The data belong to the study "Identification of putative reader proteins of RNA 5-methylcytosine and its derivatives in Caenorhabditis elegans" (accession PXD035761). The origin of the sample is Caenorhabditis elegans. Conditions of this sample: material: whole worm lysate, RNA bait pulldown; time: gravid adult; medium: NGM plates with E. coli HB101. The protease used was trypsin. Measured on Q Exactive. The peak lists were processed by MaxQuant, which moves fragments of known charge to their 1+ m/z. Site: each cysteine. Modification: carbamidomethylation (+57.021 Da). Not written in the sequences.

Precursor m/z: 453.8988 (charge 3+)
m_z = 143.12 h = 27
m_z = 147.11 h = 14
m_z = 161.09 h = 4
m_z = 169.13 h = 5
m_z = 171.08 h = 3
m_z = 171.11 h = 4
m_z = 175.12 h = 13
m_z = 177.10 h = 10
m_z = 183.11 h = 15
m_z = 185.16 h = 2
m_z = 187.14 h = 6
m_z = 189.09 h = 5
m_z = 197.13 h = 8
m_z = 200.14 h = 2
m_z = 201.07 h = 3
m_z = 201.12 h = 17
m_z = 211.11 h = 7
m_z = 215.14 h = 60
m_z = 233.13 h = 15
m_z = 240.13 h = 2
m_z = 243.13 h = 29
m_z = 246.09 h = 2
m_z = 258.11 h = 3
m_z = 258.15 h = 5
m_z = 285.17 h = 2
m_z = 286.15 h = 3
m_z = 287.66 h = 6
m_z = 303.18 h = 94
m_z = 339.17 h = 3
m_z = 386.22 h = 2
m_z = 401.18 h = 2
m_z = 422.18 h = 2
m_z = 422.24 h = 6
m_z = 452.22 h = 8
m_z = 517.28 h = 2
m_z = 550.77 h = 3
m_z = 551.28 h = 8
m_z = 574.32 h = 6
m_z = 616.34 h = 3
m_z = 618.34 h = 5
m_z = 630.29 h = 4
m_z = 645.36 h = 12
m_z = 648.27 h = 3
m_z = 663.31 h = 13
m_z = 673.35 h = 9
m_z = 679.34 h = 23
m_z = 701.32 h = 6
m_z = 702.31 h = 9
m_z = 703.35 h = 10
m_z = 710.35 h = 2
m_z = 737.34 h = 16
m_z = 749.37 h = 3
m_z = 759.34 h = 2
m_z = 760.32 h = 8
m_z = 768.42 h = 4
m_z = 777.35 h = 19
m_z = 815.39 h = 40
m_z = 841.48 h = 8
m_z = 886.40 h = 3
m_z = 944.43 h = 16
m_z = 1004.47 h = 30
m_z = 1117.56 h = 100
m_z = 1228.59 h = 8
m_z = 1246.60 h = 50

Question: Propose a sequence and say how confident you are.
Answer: LELTAEERDQR - 99%

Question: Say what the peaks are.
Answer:
175.12 → y1
303.18 → y2
287.66 → y4++
703.35 → y5
452.22 → y7++
1004.47 → y8
1117.56 → y9
1246.60 → y10
243.13 → b2
285.17 → y2-H2O
286.15 → y2-NH3
401.18 → y3-NH3
886.40 → y7-NH3
550.77 → y9-NH3++
1228.59 → y10-H2O
215.14 → a2

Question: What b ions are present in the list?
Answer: b2.

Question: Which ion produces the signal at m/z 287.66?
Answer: Identity of m/z 287.66: y4++ - the last 4 residues (RDQR), charge 2+.

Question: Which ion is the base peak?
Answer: Identity of m/z 1117.56: y9 - the last 9 residues (LTAEERDQR), charge 1+.

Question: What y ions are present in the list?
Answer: y1, y2, y4, y5, y7, y8, y9 and y10.